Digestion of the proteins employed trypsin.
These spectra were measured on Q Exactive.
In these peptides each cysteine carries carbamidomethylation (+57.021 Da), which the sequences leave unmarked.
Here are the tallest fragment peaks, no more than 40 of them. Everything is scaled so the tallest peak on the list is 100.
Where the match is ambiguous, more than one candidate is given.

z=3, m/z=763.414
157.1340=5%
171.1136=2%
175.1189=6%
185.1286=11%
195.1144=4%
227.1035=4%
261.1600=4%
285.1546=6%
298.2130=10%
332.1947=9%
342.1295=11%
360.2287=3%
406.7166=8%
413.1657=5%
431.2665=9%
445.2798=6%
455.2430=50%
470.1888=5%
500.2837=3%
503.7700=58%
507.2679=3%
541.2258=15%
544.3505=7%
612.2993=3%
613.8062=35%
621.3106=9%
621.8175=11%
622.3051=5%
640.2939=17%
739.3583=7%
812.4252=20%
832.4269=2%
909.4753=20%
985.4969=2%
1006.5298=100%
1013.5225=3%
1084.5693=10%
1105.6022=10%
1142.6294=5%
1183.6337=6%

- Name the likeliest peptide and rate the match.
  LALFVPEDAGAVVPPPTNPVER (prob. 99%)

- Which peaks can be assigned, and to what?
  * 157.1340 = a(2)+
* 171.1136 = AV internal
* 175.1189 = y(1)+
* 185.1286 = b(2)+
* 195.1144 = PP internal
* 227.1035 = PE internal
* 261.1600 = LF internal
* 298.2130 = b(3)+
* 332.1947 = ALF internal
* 342.1295 = PED internal
* 360.2287 = LFV internal
* 406.7166 = y(7)++
* 413.1657 = PEDA internal
* 431.2665 = ALFV internal
* 445.2798 = b(4)+
* 455.2430 = y(8)++
* 470.1888 = PEDAG internal
* 500.2837 = y(4)+
* 503.7700 = y(9)++
* 541.2258 = PEDAGA internal
* 544.3505 = b(5)+
* 812.4252 = y(7)+
* 909.4753 = y(8)+
* 1006.5298 = y(9)+
* 1013.5225 = b(10)+
* 1084.5693 = b(11)+
* 1105.6022 = y(10)+
* 1183.6337 = b(12)+

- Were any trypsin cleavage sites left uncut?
  No missed sites.

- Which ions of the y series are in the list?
  y1, y4, y7, y8, y9 and y10.